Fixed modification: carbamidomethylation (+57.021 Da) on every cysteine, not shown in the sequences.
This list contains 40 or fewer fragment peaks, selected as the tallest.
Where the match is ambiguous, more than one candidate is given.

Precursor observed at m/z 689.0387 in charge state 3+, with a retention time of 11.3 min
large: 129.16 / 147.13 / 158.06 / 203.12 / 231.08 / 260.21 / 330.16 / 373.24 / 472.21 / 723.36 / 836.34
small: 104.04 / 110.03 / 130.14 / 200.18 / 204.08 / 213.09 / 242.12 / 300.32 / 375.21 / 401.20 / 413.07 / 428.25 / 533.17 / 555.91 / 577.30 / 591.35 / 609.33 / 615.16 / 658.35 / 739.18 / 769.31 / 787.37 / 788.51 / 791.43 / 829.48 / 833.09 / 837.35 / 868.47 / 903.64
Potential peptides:
1. MVVAKEELDTLLNHPDIK - 99%
Modifications: none; Elemental formula: C91H153N23O29S; Monoisotopic mass: 2064.0925 Da; Mass error: +0.8 ppm; Matched intensity: 80%; Cleavages seen: 12 of 17; Observed mass: 2064.094 Da; Residues the ladder does not order: M1-V2, K5-E6, L8-L11
Labelled peaks:
ion	m/z
y1	147.13
y2	260.21
y3	375.21
y4	472.21
y5	609.33
y6	723.36
y7	836.34
y14(2+)	833.09
y14(3+)	555.91
y15(2+)	868.47
b2	231.08
b3	330.16
b4	401.20
b6	658.35
b7	787.37
b11(2+)	615.16
b16(2+)	903.64
y1-H2O	129.16
y2-H2O	242.12
y5-H2O	591.35
b2-H2O	213.09
a2	203.12
a4	373.24
b7-H2O or y13(2+)	769.31
imm M	104.04
imm H	110.03
y7 iso1	837.35

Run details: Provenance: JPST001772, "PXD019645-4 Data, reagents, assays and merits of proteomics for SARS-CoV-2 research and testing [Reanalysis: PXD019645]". Digestion protease: trypsin. The measurements were made on Orbitrap Fusion Lumos. The fragment scans are low resolution (about ±0.5 m/z).